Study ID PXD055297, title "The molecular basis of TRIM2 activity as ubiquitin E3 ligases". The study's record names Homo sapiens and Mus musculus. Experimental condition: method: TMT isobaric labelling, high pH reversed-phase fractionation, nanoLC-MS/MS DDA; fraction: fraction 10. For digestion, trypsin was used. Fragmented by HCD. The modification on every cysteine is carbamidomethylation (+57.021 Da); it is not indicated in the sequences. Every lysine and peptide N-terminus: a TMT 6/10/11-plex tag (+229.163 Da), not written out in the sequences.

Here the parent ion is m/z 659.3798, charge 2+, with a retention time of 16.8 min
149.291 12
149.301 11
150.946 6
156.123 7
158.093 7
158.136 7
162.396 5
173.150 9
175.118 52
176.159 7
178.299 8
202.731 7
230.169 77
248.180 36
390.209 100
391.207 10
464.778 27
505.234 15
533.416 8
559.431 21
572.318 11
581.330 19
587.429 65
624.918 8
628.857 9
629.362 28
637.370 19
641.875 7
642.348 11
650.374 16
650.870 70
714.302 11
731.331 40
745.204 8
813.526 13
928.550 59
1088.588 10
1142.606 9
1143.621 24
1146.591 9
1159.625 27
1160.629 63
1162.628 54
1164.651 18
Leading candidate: KPEDTNR (moderate)
Neutral mass: 1316.745 Da
Peaks accounted for:
y1 175.118
y3 390.209
y4 505.234
y6 731.331
b1 587.429
b3 813.526
b4 928.550
b4 2+ 464.778
b6 2+ 572.318
y1-NH3 158.093
y6-NH3 714.302
a1 559.431
parent-H2O 2+ 650.374
parent-NH3 2+ 650.870
whole tag 230.169